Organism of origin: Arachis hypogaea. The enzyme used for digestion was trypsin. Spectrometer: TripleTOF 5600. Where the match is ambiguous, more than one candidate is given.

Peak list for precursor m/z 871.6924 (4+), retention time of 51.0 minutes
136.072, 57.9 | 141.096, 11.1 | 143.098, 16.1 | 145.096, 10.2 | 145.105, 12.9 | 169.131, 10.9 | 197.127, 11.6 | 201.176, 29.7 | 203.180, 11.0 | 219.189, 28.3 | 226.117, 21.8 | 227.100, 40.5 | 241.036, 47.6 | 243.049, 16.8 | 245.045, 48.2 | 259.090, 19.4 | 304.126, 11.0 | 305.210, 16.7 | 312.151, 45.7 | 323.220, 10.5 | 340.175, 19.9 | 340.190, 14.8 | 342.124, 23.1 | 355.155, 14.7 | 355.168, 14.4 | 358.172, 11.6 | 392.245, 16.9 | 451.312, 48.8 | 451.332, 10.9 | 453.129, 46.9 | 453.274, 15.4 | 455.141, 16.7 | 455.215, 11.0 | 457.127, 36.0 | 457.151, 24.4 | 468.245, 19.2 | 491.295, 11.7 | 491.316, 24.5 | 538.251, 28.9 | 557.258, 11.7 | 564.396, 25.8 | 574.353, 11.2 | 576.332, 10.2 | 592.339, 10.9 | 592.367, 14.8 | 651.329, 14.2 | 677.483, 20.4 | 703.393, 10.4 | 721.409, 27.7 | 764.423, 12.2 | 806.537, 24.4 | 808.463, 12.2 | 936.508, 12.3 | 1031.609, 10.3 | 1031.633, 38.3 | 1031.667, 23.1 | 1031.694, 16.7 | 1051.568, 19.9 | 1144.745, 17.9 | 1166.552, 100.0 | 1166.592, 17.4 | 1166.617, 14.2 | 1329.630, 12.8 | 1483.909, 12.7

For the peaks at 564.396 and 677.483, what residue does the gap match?
Gap of 113.087 observed, consistent with residue mass 113.084 for leucine or isoleucine (L/I).

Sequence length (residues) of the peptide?
Residues: 26.

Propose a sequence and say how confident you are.
(+304.21)-SVTESQDDYASAMPVDPEILPQELLK(+304.21) [very high]

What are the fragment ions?
- internal-PEI, 340.190
- b1, 392.245
- y1, 451.312
- internal-PEIL, 453.274
- internal-DPEI, 455.215
- internal-LPQE, 468.245
- b2, 491.316
- internal-PVDPE, 538.251
- y2, 564.396
- b3-H2O, 574.353
- b3, 592.367
- y3, 677.483
- b4-H2O, 703.393
- b4, 721.409
- y4, 806.537
- b6, 936.508
- y6, 1031.633
- y7, 1144.745
- b8, 1166.552
- b9, 1329.630
- y10, 1483.909

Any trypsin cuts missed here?
No missed sites.

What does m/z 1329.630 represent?
The m/z 1329.630 peak is b9, meaning the first 9 residues (SVTESQDDY), charge 1+.